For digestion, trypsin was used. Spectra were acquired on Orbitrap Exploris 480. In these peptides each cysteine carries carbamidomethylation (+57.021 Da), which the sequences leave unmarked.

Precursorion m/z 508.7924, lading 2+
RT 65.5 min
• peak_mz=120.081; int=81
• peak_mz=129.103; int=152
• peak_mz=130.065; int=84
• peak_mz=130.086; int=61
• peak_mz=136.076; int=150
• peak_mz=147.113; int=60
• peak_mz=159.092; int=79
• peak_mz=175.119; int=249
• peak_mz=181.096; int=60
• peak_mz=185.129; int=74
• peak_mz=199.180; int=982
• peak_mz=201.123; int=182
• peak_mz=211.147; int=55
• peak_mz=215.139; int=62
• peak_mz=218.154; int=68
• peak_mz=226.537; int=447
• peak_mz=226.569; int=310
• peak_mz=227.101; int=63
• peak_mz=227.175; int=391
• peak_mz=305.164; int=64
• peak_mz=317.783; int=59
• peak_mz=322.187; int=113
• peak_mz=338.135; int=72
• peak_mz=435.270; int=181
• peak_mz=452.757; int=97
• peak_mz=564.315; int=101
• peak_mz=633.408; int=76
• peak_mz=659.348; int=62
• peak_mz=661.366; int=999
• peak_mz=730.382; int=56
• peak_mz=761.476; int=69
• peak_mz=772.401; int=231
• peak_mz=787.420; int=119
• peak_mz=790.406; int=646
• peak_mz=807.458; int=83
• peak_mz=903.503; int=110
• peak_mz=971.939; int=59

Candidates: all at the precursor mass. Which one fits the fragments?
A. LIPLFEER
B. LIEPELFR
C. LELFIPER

LIEPELFR (B). Matched b and y fragment ions: 4 for A, 8 for B and 3 for C.

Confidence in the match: almost certain, 99%
Peak identities:
* 120.081 = F immonium
* 175.119 = y1
* 199.180 = a2
* 227.101 = int(EP)
* 227.175 = b2
* 305.164 = y2-NH3
* 322.187 = y2
* 435.270 = y3
* 564.315 = y4
* 661.366 = y5
* 772.401 = y6-H2O
* 790.406 = y6
* 903.503 = y7